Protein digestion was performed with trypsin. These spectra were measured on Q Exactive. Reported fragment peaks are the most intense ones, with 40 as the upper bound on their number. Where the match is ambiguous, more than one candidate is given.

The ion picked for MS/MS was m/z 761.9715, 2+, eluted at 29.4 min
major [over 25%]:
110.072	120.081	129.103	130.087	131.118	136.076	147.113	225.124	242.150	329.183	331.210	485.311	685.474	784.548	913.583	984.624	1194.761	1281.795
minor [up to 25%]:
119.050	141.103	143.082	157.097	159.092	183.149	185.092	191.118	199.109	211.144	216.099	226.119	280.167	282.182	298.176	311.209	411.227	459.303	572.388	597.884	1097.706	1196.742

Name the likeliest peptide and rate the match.
LQSPLAEVILKGRV (0.99)

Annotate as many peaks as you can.
y3 at 331.210, y4 at 459.303, y5 at 572.388, y6 at 685.474, y7 at 784.548, y8 at 913.583, y9 at 984.624, y10 at 1097.706, y11 at 1194.761, y11²⁺ at 597.884, y12 at 1281.795, b2 at 242.150, b3 at 329.183, b2-NH3 at 225.124, int(SP-CO) at 157.097, int(PL-CO) at 183.149, int(SP) at 185.092, int(PL) at 211.144, int(QS) at 216.099, int(SPL-H2O) at 280.167, int(PLA) at 282.182, int(SPL) at 298.176, int(PLAE) at 411.227